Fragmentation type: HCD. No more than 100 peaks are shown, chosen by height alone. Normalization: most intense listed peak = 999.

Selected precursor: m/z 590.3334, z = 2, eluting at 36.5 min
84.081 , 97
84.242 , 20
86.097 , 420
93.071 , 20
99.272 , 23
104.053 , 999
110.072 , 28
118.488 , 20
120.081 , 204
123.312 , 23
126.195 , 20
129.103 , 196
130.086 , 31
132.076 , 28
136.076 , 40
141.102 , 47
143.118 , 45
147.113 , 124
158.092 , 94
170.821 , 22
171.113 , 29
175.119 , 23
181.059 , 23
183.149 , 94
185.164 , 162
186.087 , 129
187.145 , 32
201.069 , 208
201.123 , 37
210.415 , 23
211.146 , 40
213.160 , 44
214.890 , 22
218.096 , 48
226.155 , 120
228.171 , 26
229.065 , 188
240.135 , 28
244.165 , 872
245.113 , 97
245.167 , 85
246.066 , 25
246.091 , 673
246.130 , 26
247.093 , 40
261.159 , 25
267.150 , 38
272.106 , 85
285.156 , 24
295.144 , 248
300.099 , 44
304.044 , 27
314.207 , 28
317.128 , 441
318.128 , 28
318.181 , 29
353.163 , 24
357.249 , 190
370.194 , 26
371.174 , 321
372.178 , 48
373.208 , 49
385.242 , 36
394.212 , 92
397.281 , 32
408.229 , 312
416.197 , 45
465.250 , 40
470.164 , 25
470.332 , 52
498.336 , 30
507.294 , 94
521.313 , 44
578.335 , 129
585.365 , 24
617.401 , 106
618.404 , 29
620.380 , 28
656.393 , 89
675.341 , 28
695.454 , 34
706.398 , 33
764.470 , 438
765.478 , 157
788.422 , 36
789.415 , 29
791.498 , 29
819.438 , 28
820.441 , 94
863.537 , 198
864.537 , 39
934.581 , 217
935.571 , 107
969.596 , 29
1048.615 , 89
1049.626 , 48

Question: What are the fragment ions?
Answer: 104.053 -> immonium M | 244.165 -> y2 | 246.091 -> b2 | 317.128 -> b3 | 764.470 -> y6 | 86.097 -> immonium L/I | 408.229 -> internal FFL | 295.144 -> internal FF | 934.581 -> y8 | 120.081 -> immonium F | 863.537 -> y7 | 129.103 -> y1-H2O | 357.249 -> y3 | 229.065 -> b2-NH3 | 765.478 -> y6 isotope | 186.087 -> internal NA | 147.113 -> y1 | 226.155 -> y2-H2O | 617.401 -> y5 | 84.081 -> immonium K-NH3 | 158.092 -> internal NA-CO | 183.149 -> internal LP-CO | 507.294 -> internal VFFL | 394.212 -> internal VFF | 1048.615 -> y9 | 245.167 -> y2 isotope | 470.332 -> y4 | 1049.626 -> y9 isotope | 218.096 -> a2 | 416.197 -> b4 | 143.118 -> internal AV-CO | 521.313 -> internal FFLL | 300.099 -> b3-NH3 | 465.250 -> internal AVFF | 247.093 -> b2 isotope | 211.146 -> internal LP | 864.537 -> y7 isotope | 267.150 -> internal FF-CO | 130.086 -> y1-NH3 | 618.404 -> y5 isotope | 318.181 -> internal AVF | 171.113 -> internal AV | 318.128 -> b3 isotope | 261.159 -> internal FL | 285.156 -> internal NAV

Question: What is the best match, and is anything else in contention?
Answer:
1) MNAVFFLLPK: secure